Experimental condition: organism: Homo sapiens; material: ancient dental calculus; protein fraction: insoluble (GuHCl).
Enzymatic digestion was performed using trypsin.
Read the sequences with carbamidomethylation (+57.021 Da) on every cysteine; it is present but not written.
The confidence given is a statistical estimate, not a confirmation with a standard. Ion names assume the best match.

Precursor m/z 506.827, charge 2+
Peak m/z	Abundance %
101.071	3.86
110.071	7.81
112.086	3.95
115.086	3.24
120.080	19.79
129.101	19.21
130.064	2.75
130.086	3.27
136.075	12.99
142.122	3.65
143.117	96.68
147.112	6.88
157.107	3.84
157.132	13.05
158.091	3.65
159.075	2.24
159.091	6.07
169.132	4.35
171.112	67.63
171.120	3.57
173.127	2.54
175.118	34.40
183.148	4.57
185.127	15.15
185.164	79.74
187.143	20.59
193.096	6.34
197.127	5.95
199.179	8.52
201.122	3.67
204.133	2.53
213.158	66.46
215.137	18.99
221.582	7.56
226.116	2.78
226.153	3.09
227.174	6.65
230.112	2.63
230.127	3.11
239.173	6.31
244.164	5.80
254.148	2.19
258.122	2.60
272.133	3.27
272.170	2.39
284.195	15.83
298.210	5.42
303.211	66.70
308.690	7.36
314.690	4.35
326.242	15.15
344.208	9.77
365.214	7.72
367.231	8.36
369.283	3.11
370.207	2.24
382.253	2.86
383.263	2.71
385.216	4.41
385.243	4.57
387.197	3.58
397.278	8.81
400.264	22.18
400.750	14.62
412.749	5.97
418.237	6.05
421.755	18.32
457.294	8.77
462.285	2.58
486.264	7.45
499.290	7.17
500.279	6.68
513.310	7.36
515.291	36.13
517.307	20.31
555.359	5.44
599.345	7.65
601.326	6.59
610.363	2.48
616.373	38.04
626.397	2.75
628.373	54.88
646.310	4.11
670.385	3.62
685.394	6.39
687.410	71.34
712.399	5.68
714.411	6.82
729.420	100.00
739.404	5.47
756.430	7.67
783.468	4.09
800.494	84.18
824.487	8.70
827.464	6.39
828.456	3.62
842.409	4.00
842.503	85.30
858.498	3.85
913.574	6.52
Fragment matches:
y7+: 800.494
a2+: 185.164
y6+: 687.410
y2+: 303.211
b2+: 213.158
y5+: 616.373
y1+: 175.118
y4+: 517.307
internal-LAV: 284.195
b3+: 326.242
y7++: 400.750
y6++: 344.208
b4+: 397.278
y8++: 457.294
y5-NH3+: 599.345
y5++: 308.690
y4-H2O+: 499.290
y4-NH3+: 500.279
y8+: 913.574
y3+: 418.237
internal-LLA: 298.210
y7-NH3+: 783.468
R-NH3 immonium: 112.086
y1-H2O+: 157.107
y1-NH3+: 158.091
y6-NH3+: 670.385
a4+: 369.283
internal-LAVV: 383.263
Match: VLLAVVDKR
Reliability: 99%
Could also be: -
Theoretical neutral mass: 1011.6441 Da; Explained intensity: 41%; Bonds covered: 8 of 8; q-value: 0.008; Order not shown by the fragments: none